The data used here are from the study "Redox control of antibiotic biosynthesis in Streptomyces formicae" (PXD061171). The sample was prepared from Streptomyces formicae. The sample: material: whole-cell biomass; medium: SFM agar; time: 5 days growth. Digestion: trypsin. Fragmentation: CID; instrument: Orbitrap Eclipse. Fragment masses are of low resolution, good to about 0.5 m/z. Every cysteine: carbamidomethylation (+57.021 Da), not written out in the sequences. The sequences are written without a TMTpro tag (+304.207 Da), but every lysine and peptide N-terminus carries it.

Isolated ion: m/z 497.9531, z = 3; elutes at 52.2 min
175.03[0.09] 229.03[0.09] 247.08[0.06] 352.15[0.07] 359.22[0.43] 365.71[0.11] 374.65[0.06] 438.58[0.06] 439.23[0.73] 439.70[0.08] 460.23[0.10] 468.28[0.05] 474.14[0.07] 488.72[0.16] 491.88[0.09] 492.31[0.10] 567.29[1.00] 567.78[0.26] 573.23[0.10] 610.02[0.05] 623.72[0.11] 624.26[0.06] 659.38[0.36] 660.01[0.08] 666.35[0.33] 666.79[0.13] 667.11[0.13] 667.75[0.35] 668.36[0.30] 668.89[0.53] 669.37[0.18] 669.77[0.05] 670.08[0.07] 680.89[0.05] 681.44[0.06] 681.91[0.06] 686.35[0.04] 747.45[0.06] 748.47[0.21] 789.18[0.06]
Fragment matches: 175.03 -> y1 +R | 359.22 -> y3 +LA | 474.14 -> y4 +D | 573.23 -> y5 +V | 789.18 -> y7 +SE | 567.29 -> b7(2+) | 623.72 -> b8(2+) +L | 659.38 -> b9(2+) +A | 229.03 -> y2-NH3 | 686.35 -> b3-NH3 | 460.23 -> b5(2+) or y8(2+) | 491.88 -> precursor-H2O(3+)
Peptide call: RLESEVDLAR (prob. 0.99)
PTMs: only the fixed ones
Chemical formula: C57[13C]7H111N17[15N]2O21
Calculated mass: 1490.8377 Da
Precursor error: -0.2 ppm
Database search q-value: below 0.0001
Organism: Streptomyces formicae
Observed mass: 1490.837 Da
Order not fixed by the main ion series: R1-E3, S4-E5